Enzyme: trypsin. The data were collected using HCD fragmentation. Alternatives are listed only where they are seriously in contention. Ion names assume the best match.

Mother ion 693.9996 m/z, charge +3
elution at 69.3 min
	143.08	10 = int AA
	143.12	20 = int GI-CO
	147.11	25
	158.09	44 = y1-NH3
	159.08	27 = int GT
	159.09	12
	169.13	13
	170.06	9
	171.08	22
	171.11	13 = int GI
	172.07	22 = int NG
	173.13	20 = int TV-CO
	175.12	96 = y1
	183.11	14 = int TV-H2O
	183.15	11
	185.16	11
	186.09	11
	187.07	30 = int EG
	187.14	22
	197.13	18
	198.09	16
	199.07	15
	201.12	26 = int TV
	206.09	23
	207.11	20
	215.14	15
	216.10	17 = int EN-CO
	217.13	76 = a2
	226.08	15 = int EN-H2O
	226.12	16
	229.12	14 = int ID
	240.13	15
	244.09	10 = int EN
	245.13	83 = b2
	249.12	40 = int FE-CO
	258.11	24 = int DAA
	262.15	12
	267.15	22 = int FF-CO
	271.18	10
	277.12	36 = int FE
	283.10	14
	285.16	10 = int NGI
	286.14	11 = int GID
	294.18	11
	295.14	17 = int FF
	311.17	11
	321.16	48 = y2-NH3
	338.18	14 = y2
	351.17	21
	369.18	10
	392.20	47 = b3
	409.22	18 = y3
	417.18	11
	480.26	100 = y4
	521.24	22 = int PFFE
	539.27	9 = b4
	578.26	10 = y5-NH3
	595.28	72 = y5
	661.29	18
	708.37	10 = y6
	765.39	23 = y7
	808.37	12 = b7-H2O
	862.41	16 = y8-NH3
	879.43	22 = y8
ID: FPFFEGTVFENGIDAAYR
Est. probability: 99%
Modified residues: none
Formula: C99H134N22O28
Monoisotopic mass: 2078.9738 Da
Precursor mass error: +1.5 ppm
Share of listed intensity explained: 74%
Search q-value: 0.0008
Neutral mass: 2078.977 Da
Order taken from the database: F1-P2, E5-E10